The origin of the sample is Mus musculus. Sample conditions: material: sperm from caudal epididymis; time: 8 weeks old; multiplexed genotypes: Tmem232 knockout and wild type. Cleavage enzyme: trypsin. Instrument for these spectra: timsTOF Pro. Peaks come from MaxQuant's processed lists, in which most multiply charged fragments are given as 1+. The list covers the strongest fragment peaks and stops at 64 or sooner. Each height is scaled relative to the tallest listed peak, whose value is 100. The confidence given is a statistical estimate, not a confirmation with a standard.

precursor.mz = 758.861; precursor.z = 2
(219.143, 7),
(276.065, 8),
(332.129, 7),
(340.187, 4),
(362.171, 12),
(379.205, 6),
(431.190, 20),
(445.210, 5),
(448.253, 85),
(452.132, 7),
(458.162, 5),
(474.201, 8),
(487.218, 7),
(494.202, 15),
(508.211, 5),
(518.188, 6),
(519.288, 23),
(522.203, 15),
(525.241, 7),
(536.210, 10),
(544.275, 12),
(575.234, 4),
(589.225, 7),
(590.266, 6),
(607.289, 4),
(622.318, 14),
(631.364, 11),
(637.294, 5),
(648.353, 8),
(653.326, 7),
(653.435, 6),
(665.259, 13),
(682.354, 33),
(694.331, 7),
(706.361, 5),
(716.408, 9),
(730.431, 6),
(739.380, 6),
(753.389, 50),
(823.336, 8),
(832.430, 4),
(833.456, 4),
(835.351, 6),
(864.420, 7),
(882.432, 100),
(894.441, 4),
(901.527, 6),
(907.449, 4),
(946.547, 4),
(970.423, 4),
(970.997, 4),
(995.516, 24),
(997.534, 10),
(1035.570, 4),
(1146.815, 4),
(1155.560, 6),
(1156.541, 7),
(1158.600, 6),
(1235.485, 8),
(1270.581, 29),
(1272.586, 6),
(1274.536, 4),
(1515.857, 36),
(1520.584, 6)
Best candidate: VFDC[+57.0215]IEAYAPGFK
Probability correct: 99%
Chemical formula: C71H101N15O20S | Intensity explained: 55% | Backbone bonds with an ion: 8 of 12 | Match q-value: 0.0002 | From protein: Pyridine nucleotide-disulfide oxidoreductase domain-containing protein 2 (Pyroxd2, Q3U4I7) | Position in protein: 483-495 | Protein's organism: Mus musculus | Residues the ladder does not order: V1-F2, P10-K13
Matched peaks: y4 (448.253) | y5 (519.288) | y6 (682.354) | y7 (753.389) | y8 (882.432) | y9 (995.516) | y10 (1155.560) | y11 (1270.581) | b3 (362.171) | b4 (522.203) | b7 (835.351) | y8-H2O (864.420) | a4 (494.202) | int. DC[+57.0215] (276.065) | int. C[+57.0215]IEA (474.201) | int. DC[+57.0215]IE (518.188)